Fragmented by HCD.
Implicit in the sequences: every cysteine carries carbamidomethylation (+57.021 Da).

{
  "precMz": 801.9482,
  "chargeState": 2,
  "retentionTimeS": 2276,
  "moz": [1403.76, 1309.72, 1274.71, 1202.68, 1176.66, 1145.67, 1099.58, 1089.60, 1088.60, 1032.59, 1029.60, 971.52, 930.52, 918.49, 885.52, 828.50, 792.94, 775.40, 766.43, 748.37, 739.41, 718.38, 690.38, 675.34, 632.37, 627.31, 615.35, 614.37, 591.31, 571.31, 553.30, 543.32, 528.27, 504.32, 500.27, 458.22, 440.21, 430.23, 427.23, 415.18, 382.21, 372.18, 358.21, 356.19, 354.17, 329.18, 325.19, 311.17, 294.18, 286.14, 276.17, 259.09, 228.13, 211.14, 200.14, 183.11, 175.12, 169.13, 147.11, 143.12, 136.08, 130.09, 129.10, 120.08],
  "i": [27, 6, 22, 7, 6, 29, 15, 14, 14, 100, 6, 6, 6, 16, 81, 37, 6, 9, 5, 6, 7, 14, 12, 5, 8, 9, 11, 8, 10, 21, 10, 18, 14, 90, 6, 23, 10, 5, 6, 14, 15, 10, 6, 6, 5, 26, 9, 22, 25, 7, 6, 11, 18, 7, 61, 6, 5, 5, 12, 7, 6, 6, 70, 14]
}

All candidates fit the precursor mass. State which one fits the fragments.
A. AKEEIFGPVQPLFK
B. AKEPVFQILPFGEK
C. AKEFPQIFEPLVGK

Answer A: AKEEIFGPVQPLFK. b and y ions matched in the spectrum: 20 for A, 7 for B and 6 for C.

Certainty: very high, 99%
Assigned peaks: 1032.59 y9, 504.32 y4, 885.52 y8, 129.10 y1-H2O, 200.14 b2, 828.50 y7, 1145.67 y10, 1403.76 y12, 329.18 b3, 294.18 y2, 458.22 b4, 311.17 b3-H2O, 1274.71 y11, 571.31 b5, 228.13 int(VQ), 543.32 a5, 1099.58 b10, 382.21 int(GPVQ), 718.38 b6, 120.08 imm. F, 147.11 y1, 690.38 a6, 615.35 y5-NH3, 259.09 int(EE), 553.30 b5-H2O, 372.18 int(EEI), 440.21 b4-H2O, 775.40 b7, 325.19 int(PVQ), 632.37 y5, 211.14 int(PL), 183.11 b2-NH3, 500.27 int(KEEI), 971.52 b9, 130.09 y1-NH3, 358.21 int(PLF), 792.94 parent-H2O^2, 1309.72 b12, 276.17 y2-H2O, 766.43 y13^2, 354.17 int(EEI-H2O), 430.23 a4